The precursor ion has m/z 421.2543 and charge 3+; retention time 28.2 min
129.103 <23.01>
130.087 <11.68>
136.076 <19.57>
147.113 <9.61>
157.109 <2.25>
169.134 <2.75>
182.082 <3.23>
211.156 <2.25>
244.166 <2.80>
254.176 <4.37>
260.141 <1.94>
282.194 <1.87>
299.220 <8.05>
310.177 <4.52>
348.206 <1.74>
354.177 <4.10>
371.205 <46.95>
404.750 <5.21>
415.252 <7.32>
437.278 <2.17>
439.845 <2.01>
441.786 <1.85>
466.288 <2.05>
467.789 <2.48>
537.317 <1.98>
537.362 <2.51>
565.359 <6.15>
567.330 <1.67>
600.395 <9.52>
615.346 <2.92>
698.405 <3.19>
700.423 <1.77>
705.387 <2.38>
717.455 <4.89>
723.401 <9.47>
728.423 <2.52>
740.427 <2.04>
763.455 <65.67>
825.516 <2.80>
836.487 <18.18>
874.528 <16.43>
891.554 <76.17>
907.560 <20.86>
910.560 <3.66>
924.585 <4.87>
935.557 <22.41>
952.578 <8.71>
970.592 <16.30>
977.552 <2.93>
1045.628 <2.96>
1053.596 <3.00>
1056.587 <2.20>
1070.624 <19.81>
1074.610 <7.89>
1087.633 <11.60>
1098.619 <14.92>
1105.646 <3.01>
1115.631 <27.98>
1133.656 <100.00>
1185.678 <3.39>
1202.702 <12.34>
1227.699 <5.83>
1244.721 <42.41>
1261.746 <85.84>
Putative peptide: RVDGRRLVYK 99%
Modifications: none; Elemental formula: C55H96N20O14; Theoretical neutral mass: 1260.7415 Da; Share of listed intensity explained: 49%; Backbone bonds with an ion: 5 of 9; Order not fixed by the main ion series: V2-D3, G4-R6, L7-V8
Peak identities: 147.11: y1+, 310.18: y2+, 891.55: y7+, 1105.65: y9+, 371.21: b3+, 740.43: b6+, 952.58: b8+, 129.10: y1-H2O+, 130.09: y1-NH3+, 874.53: y7-NH3+, 1087.63: y9-H2O+, 354.18: b3-NH3+, 723.40: b6-NH3+, 836.49: b7-NH3+, 935.56: b8-NH3+, 467.79: b8-H2O++, 1098.62: b9-NH3+, 924.59: a8+, 415.25: precursor-H2O+++, 1261.75: precursor+, 136.08: Y immonium

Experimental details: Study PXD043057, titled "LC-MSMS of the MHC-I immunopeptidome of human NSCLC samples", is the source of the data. The material is from Homo sapiens. Conditions of this sample: material: lung tumor tissue; clinical group: non-small cell lung carcinoma; extract: MHC class I immunoprecipitation (W6/32), eluted peptides. The experiment did not involve protease digestion of the sample. Spectra from orbitrap.